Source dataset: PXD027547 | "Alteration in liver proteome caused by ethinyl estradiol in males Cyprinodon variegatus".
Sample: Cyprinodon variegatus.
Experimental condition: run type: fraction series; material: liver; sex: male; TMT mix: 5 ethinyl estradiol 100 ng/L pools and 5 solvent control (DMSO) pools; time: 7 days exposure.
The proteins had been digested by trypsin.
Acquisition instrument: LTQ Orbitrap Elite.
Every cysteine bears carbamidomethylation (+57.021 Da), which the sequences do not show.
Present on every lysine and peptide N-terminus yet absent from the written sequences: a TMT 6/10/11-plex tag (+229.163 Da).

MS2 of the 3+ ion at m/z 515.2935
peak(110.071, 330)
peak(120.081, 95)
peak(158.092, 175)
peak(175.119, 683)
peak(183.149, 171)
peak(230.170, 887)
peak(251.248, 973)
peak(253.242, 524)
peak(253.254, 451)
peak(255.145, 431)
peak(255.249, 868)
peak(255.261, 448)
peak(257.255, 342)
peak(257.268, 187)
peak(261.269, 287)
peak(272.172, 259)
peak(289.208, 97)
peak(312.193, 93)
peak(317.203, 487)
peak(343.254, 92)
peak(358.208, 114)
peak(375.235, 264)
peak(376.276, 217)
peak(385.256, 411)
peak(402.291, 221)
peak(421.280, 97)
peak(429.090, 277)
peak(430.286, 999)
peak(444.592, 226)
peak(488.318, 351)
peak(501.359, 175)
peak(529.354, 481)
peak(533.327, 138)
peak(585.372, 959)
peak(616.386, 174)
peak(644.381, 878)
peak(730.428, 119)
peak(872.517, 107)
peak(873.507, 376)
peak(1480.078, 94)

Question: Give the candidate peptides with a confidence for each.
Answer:
* SLVSNNDPLTVR, high

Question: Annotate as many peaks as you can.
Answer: 175.119 [y1 +R], 375.235 [y3 +TV], 488.318 [y4 +L], 585.372 [y5 +P], 317.203 [b1 +S], 430.286 [b2 +L], 529.354 [b3 +V], 616.386 [b4 +S], 730.428 [b5 +N], 158.092 [y1-17], 358.208 [y3-17], 289.208 [a1], 402.291 [a2], 501.359 [a3], 312.193 [internal PLT], 230.170 [cleaved tag]

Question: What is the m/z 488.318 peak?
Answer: Peak m/z 488.318 -> y4: the last 4 residues (LTVR), charge 1+.

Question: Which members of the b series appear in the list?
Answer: b1, b2, b3, b4 and b5.

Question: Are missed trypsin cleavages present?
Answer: It has none.

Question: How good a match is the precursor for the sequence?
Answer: The m/z should be 515.2929 in theory, so the error is +1.2 ppm.